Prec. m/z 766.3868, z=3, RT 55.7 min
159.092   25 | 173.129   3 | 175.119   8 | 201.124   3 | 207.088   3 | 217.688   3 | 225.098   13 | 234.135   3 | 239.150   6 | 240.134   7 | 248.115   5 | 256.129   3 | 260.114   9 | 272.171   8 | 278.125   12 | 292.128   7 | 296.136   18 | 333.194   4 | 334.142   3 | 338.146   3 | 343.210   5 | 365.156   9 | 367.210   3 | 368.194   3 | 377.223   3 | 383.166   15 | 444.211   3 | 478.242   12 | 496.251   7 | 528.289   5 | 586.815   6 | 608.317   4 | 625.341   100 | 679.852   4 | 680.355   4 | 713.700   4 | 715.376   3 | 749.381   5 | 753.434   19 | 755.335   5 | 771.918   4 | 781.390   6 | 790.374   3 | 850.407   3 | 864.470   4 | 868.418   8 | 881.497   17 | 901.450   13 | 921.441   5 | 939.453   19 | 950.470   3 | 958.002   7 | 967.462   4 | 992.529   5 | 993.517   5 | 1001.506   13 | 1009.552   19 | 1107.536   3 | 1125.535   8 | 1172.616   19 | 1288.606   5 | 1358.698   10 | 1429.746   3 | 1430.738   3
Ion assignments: y6 = 625.341, immonium W = 159.092, y10 = 1172.616, y9 = 1009.552, y7 = 753.434, b9 = 939.453, y8 = 881.497, y11 = 1358.698, b10 = 1125.535, y1 = 175.119, y2 = 272.171, YQ internal = 292.128, y10 2+ = 586.815, y3 = 343.210, b9-H2O = 921.441, y5 = 528.289, y9-NH3 = 992.529, y8-NH3 = 864.470, y6-NH3 = 608.317, y11 2+ iso1 = 680.355, y11 2+ = 679.852, LS internal = 201.124, LS-CO internal = 173.129, y7 2+ = 377.223
Leading candidate: QSVSSSYLSWYQQKPGQAPR
Est. probability: 0.90
Close rivals: none
Theoretical neutral mass: 2296.1236 Da; Intensity explained: 56%; Bonds covered: 10 of 19; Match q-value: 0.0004; Protein match: Immunoglobulin kappa variable 3D-7 (IGKV3D-7, A0A0C4DH55); Taxon: Homo sapiens; Measured neutral mass: 2296.139 Da; Specificity: one end was not made by the enzyme

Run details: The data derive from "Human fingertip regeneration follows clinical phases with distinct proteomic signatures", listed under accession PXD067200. The biological source of the sample is Homo sapiens. Wound fluid proteins separated by gel; gel regions excised, reduced, alkylated, in-gel trypsin digested; retention time peptide standards spiked; nano-LC with trap column, 90 min gradient; Q Exactive HF data-dependent acquisition, label-free. Sample details: material: wound fluid; clinical group: fingertip amputation wound; treatment: silicone finger cap. The sample was digested using trypsin. Instrument of acquisition: Q Exactive HF.